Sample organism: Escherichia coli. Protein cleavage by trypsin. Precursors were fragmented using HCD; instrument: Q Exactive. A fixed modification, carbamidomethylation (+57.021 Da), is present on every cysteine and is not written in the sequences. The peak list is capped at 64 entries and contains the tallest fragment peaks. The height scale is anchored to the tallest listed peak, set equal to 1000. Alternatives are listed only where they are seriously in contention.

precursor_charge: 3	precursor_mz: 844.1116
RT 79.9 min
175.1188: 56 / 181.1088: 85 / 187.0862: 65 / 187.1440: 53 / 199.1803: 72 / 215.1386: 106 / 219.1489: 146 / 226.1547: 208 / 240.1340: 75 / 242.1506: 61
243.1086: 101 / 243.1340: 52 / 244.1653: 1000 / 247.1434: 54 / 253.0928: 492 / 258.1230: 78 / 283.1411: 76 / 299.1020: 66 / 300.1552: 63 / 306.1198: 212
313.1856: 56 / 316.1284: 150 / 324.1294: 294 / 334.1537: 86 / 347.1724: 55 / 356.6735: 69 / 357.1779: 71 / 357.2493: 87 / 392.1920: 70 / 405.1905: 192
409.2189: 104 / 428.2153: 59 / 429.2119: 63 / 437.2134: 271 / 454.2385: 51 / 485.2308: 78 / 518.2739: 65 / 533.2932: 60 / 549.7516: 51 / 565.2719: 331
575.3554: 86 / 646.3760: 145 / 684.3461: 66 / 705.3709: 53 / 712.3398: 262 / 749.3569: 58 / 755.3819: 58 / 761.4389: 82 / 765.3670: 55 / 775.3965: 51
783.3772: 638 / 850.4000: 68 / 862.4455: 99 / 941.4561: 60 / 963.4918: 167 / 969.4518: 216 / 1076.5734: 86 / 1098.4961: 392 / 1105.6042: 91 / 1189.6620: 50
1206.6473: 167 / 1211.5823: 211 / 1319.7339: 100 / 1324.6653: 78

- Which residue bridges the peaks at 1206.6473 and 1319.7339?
  Gap 113.0866: leucine or isoleucine (L/I), residue mass 113.0841.

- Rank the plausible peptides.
  HDAIQFAWELLTSEKWFALPK (prob. 99%)

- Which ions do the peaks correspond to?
  y2 244.1653 | b7 783.3772 | b2 253.0928 | b9 1098.4961 | b5 565.2719 | b3 324.1294 | b4 437.2134 | b6 712.3398 | b8 969.4518 | b3-H2O 306.1198 | b10 1211.5823 | y2-H2O 226.1547 | internal FAW 405.1905 | y10 1206.6473 | internal WE 316.1284 | internal LT 215.1386 | a4 409.2189 | y11 1319.7339 | y9 1105.6042 | y3 357.2493 | internal WF 334.1537 | y5 575.3554 | y6 761.4389 | internal AW 258.1230 | b8^2 485.2308 | b11 1324.6653 | b5^2 283.1411 | b7^2 392.1920 | b6^2 356.6735 | a6 684.3461 | internal WFAL 518.2739 | internal WEL 429.2119 | internal DAI 300.1552 | internal IQ 242.1506 | a8 941.4561 | internal DAIQ 428.2153 | a7 755.3819 | internal AIQ 313.1856 | internal QFA 347.1724 | b7-H2O 765.3670 | internal LT-CO 187.1440 | internal EL 243.1340 | b9^2 549.7516

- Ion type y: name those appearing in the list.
  y2, y3, y5, y6, y9, y10 and y11.

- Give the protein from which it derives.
  Alanine--tRNA ligase (alaS, Q8X3W8), residues 105 to 125.

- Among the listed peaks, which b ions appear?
  b2, b3, b4, b5, b6, b7, b8, b9, b10 and b11.